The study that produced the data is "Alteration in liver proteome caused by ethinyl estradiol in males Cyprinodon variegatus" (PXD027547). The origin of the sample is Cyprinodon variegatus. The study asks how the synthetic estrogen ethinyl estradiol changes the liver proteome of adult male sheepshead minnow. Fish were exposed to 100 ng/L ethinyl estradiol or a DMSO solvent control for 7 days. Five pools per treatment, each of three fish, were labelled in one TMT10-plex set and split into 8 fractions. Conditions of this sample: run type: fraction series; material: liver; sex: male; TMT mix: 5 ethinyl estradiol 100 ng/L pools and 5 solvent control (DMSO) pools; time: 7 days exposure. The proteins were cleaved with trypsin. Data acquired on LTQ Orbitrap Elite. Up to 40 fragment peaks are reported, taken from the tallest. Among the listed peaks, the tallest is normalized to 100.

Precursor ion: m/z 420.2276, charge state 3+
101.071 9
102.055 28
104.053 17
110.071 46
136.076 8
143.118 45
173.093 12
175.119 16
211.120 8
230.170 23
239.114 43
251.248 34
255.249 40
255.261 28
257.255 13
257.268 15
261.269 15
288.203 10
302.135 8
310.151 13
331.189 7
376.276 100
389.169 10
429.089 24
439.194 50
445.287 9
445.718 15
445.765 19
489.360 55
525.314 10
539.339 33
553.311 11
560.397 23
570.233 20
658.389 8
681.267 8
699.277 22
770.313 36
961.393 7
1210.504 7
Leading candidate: HTAEMEALK(tmt)
Assignment confidence: near certain, 99%
Alternative assignments: -
Modified residues: a TMT 6/10/11-plex tag on K9
Mass error: +1.6 ppm
Explained intensity: 57%
Bonds covered: 7 of 8
Source protein: Apolipoprotein A-Ib (A0A3Q2D4Y7)
Location: 150-158
Protein's organism: Cyprinodon variegatus
Measured neutral mass: 1257.661 Da
What each peak is: immonium E (102.055), immonium M (104.053), immonium H (110.071), internal TA (173.093), a2 (211.120), intact tag (230.170), b2 (239.114), internal TAE (302.135), b3 (310.151), y1 (376.276), b4 (439.194), y2 (489.360), y3 (560.397), b5 (570.233), b6-18 (681.267), b6 (699.277), b7 (770.313)